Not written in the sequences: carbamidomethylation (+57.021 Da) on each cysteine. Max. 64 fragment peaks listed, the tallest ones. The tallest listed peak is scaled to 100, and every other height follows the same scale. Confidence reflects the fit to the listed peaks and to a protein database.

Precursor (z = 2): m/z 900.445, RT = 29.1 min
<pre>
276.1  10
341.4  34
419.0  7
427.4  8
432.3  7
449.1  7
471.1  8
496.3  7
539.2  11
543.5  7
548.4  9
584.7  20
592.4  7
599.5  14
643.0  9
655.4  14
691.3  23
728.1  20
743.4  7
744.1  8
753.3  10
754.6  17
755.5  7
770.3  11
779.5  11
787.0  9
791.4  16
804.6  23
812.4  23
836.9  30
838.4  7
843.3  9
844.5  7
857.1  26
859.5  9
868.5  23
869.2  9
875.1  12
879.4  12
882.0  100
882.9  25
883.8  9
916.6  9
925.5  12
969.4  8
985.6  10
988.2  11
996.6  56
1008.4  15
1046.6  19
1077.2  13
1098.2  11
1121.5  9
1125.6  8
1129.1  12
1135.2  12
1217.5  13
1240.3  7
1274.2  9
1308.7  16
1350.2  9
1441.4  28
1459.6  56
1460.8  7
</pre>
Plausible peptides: {"LEEGFDIAGNAVDGAPPK": 0.90}
Modifications: none
Formula: C79H122N20O28
Monoisotopic mass: 1798.8737 Da
Matched intensity: 29%
Bond coverage: 7 of 17
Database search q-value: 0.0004
Protein match: Methylenetetrahydrofolate reductase (yitJ, A0A1F2PCV5)
Species: Acetobacterium wieringae
Neutral mass: 1798.875 Da
What each peak is: 341.4 y(3)+, 754.6 y(8)+, 868.5 y(9)+, 925.5 y(10)+, 996.6 y(11)+, 779.5 y(16)++, 691.3 b(6)+, 804.6 b(7)+, 1046.6 b(10)+, 1459.6 b(15)+, 548.4 a(5)+, 755.5 y(8)+ 13C

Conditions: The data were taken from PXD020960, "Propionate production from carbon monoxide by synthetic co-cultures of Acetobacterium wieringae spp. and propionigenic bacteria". Species in the dataset: Acetobacterium wieringae and Anaerotignum neopropionicum DSM 3847. Conditions of this sample: strain: Acetobacterium wieringae strain JM + Anaerotignum neopropionicum DSM 3847; material: cell pellet; treatment: carbon monoxide with 20 mM acetate; medium: basal medium with 1 mM formate, 0.1 g/L yeast extract, 20 mM acetate, CO/N2/CO2 (50:30:20) headspace; time: day 4; extract: SDS lysate, in-gel trypsin digest; fraction: gel slice 2. Proteins were cut into peptides with trypsin. MS/MS on LTQ Orbitrap, fragmentation by CID. Fragment tolerance: 0.5 m/z.